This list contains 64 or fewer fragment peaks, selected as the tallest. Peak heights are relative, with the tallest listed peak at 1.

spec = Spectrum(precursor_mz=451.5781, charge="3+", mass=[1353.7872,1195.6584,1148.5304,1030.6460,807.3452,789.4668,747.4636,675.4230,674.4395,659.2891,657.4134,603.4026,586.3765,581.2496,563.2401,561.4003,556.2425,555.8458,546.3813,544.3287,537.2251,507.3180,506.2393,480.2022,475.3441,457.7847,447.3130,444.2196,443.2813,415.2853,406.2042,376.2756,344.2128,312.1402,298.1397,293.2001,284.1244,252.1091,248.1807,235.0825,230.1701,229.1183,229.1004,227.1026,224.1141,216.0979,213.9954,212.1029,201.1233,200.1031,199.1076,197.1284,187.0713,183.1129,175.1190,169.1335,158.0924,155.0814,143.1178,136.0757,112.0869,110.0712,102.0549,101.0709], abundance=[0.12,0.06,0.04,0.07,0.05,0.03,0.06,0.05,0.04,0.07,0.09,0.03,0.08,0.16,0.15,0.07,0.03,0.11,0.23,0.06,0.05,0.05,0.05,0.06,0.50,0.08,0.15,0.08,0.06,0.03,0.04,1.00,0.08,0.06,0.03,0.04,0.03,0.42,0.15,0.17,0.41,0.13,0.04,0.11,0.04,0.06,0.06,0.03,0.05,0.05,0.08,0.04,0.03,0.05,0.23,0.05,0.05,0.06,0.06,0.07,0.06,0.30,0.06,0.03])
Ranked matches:
1. NHPMTPEAVK[TMT6plex] [0.99]
Mods: a TMT 6/10/11-plex tag on K10
Calculated monoisotopic mass: 1351.7121 Da
Precursor error: +0.3 ppm
Bond coverage: 7 of 9
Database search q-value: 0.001
Protein: Peroxisomal multifunctional enzyme type 2 (HSD17B4, P51659)
Protein positions: 261-270
Taxon: Homo sapiens
Stretches of unproven order: N1-H2, P3-M4
Fragment assignments: 102.0549 is imm(E); 110.0712 is imm(H); 199.1076 is int. TP; 224.1141 is a(2); 227.1026 is int. PE; 229.1004 is int. PM; 230.1701 is intact tag; 235.0825 is b(2)-NH3; 252.1091 is b(2); 298.1397 is int. PEA; 376.2756 is y(1); 475.3441 is y(2); 480.2022 is b(4); 546.3813 is y(3); 556.2425 is int. PMTPE; 563.2401 is b(5)-H2O; 581.2496 is b(5); 657.4134 is y(4)-H2O; 675.4230 is y(4); 807.3452 is b(7)

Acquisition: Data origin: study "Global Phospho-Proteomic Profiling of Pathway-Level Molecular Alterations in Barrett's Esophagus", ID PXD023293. The material is from Homo sapiens. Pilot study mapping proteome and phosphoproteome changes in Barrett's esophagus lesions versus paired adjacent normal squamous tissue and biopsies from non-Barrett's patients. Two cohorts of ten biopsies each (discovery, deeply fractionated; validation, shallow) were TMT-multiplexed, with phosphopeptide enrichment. Experimental condition: material: esophageal biopsy; multiplexed: Barrett's esophagus, paired adjacent normal and non-Barrett's control biopsies. Proteolysis: trypsin. The mass spectrometer used for acquisition was Q Exactive HF-X. Multiply charged fragments may be listed at their singly charged m/z, since the data were charge-deconvoluted.